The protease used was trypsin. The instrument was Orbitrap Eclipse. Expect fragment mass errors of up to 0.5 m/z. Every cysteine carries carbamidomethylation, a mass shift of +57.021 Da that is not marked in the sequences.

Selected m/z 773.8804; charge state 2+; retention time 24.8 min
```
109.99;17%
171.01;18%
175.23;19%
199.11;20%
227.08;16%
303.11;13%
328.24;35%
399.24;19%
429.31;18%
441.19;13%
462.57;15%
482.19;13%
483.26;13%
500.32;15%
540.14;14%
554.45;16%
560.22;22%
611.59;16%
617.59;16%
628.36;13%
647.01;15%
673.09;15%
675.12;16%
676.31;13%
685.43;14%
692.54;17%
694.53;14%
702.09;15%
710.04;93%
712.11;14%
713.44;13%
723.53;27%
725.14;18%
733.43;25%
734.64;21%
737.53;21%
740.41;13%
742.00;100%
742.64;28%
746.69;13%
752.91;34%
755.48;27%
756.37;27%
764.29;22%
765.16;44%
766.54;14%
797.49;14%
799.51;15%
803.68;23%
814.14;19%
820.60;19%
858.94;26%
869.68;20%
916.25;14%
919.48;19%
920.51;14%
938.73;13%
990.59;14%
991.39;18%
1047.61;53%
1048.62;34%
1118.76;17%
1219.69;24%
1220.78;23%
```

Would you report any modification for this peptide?
Nope.

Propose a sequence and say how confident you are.
1) TPETAGAVCELDRK, probability 99%

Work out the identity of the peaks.
199.11  b2
328.24  b3
429.31  b4
500.32  b5
628.36  b7
675.12  y12^2
723.53  y13^2
765.16  parent-H2O^2
820.60  y6
919.48  y7
920.51  y7 M+1
990.59  y8
1047.61  y9
1048.62  y9 M+1
1118.76  y10
1219.69  y11
1220.78  y11 M+1

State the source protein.
Glycerol-3-phosphate-acyltransferase (TGRH88_072770, A0A7J6K375), residues 353 to 366.

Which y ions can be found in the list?
y6, y7, y8, y9, y10, y11, y12 and y13.

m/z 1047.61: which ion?
Peak at m/z 1047.61, assigned y9: the last 9 residues (GAVCELDRK), charge 1+.